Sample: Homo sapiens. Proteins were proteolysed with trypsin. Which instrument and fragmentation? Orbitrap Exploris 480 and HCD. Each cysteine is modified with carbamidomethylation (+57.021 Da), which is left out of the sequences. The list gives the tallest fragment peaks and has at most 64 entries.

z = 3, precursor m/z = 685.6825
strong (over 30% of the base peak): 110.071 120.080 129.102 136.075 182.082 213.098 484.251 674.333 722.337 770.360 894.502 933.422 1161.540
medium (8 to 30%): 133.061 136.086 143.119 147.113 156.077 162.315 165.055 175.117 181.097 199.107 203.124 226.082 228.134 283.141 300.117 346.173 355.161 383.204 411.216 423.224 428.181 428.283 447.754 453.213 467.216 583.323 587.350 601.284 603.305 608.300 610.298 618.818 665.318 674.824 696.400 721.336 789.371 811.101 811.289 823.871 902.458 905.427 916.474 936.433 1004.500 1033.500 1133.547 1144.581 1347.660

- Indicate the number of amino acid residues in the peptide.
  19 residues long.

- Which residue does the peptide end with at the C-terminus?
  Residue: histidine (H).

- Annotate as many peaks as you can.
  156.077 (y1); 213.098 (y2); 383.204 (y4); 484.251 (y5); 583.323 (y6); 696.400 (y7); 894.502 (y9); 447.754 (y9^2+); 770.360 (b7); 933.422 (b8); 467.216 (b8^2+); 1161.540 (b10); 203.124 (a2); 905.427 (a8); 1133.547 (a10); 228.134 (int(GLG)); 110.071 (H immonium); 136.075 (Y immonium)

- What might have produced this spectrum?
  VMDRPGNYVEPTIVTGLGH
Reliability: 99%

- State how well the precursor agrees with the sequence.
  By calculation the m/z is 685.6824, which means an error of +0.1 ppm.

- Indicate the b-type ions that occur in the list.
  b7, b8 and b10.